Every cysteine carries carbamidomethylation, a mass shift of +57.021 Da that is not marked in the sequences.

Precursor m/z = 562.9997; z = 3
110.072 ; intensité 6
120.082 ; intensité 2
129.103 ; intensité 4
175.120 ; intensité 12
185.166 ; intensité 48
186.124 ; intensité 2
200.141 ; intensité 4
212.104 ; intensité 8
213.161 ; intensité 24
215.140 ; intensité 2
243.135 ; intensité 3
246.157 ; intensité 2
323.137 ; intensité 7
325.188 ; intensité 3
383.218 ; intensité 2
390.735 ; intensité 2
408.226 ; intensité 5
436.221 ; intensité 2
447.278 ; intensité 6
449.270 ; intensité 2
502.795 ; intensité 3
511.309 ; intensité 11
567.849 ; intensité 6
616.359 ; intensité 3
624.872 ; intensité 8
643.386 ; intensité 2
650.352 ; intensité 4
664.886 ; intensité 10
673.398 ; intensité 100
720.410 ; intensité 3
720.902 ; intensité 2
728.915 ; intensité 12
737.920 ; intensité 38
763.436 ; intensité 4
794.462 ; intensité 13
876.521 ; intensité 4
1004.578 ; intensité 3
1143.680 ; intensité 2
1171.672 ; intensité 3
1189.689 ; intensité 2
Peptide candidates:
1. VLEPNIQLIRQHAR [very strong, 99%]
Elemental formula: C74H127N25O20
Calculated mass: 1685.9689 Da
Cleavages seen: 11 of 13
Taxon: Homo sapiens
Measured neutral mass: 1685.977 Da
Stretches of unproven order: I9-Q11
Peak labels: Imm-H (110.07), y1 (175.12), a2 (185.17), internal PN (212.10), b2 (213.16), internal LE-CO (215.14), internal LE (243.14), y2 (246.16), internal PNI (325.19), y3 (383.22), y6^2 (390.74), y7^2 (447.28), y11^3 (449.27), y8-NH3^2 (502.80), y8^2 (511.31), y9^2 (567.85), y10-NH3^2 (616.36), y10^2 (624.87), y5-NH3 (650.35), y11-NH3^2 (664.89), y11^2 (673.40), y12-H2O^2 (728.92), y12^2 (737.92), y6-NH3 (763.44), y13^2 (794.46), y7-NH3 (876.52), y8-NH3 (1004.58)

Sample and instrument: The sample analysed here came from Homo sapiens. Digest: trypsin. Acquired with HCD fragmentation.